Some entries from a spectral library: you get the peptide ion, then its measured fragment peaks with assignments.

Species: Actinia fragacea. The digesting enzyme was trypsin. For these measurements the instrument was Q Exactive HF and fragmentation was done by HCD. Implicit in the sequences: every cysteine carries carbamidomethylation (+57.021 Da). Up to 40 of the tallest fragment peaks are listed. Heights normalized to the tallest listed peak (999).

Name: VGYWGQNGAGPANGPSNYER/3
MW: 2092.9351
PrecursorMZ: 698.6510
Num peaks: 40
101.071 266 immonium Q
102.055 271 immonium E
120.080 425
129.102 563 a2
136.075 967 immonium Y
147.112 347
155.081 335 internal-GP
157.096 210 b2
159.091 425 immonium W
175.118 512 y1
201.122 215
202.081 220 internal-SN
212.102 294
226.117 216 internal-AGP
229.117 508
283.139 215 internal-PAN
314.205 225
320.159 212 b3
340.160 202 internal-GPAN
341.216 231
383.178 307 y6++
388.217 228
485.270 321
544.240 282 y10-NH3++
552.753 294 y10++
572.750 223 y11-NH3++
581.263 254 y4
620.301 281
668.293 281 y5
727.345 221
765.348 900 y6
780.341 287
822.369 999 y7
919.384 326 y8-NH3
936.412 836 y8
973.411 208 b10-NH3
990.427 353 b10
1007.445 282 y9
1018.394 258
1144.495 217 y11-NH3
Confidence in the match: confident, 99%

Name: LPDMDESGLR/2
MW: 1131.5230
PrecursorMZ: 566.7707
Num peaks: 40
102.055 256 immonium E
104.053 227 immonium M
110.072 204
120.081 999
129.103 520
133.043 226
136.076 601
141.102 220
147.113 194
157.097 712
167.082 306
173.129 212
175.119 630 y1
183.149 196 a2
185.092 640
186.124 322
187.071 272
187.108 340
201.124 263
213.087 390
233.165 355
246.156 359
254.114 716
272.124 474
292.133 466
404.226 295
404.710 214
503.294 443
510.226 571 y9++
632.336 490
676.327 272 y6
761.377 837
807.366 423 y7
849.483 293
860.447 331
871.381 295
922.390 672 y8
947.478 626
1019.440 273 y9
1034.510 822
Confidence in the match: confident, 99%

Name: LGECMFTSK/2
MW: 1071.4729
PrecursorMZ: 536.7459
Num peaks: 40
102.056 208 immonium E
120.081 461 immonium F
129.103 999 y1-H2O
130.087 181 y1-NH3
136.076 233
143.118 151 a2
147.113 355 y1
171.113 245 b2
175.119 177
177.103 441
188.103 142
201.124 197
205.098 142
216.098 182
226.119 165
229.119 182
234.145 137 y2
240.134 158
258.145 131
277.119 110
335.193 205 y3
373.208 211
415.235 154
482.261 193 y4
487.299 212
514.303 143
516.326 151
629.415 155
680.358 108
699.421 122
743.426 116
758.451 288
767.392 152
773.331 218 y6
814.513 127
830.513 380
844.450 113
857.521 135
868.441 138
959.392 427 y8
Confidence in the match: confident, 99%

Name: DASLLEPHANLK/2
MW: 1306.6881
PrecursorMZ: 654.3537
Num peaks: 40
101.071 388
102.055 288 immonium E
104.054 230
105.066 295
120.081 274
129.103 939 y1-H2O
130.087 249 y1-NH3
133.043 193
136.076 432
143.118 317
147.113 560 y1
159.077 347 a2
169.097 206
171.113 501
175.119 348
179.049 274
187.072 382 b2
201.124 224
234.145 201
244.093 218
256.093 384 b3-H2O
260.107 344
274.104 385 b3
288.203 214
299.171 194 internal-ANL
369.176 384 b4-H2O
413.239 443
661.318 190
679.388 999 y6
762.364 586
773.883 195
808.431 276 y7
848.463 586
893.402 230
921.515 408 y8
935.495 428
943.460 373
1007.445 235
1008.469 282
1194.502 197
Confidence in the match: confident, 99%

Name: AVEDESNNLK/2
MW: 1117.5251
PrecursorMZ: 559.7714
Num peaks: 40
101.071 218
102.055 137 immonium E
110.072 98
120.081 71
129.102 392 y1-H2O
130.086 169 y1-NH3
136.076 179
143.118 999 a2
147.113 185 y1
157.097 58
158.092 60
159.076 131
171.113 421 b2
173.128 62
175.108 97
175.119 178
185.092 111
187.072 102
199.071 55
201.123 90
203.103 87
211.105 68
227.067 67
227.103 68
237.123 62
255.144 64
260.197 84 y2
283.136 61
316.161 71
333.188 197
374.237 63 y3
488.283 70 y4
542.252 87
575.314 180 y5
704.355 124 y6
740.392 143
804.391 131
819.384 255 y7
930.412 117 y8-H2O
948.425 447 y8
Confidence in the match: confident, 99%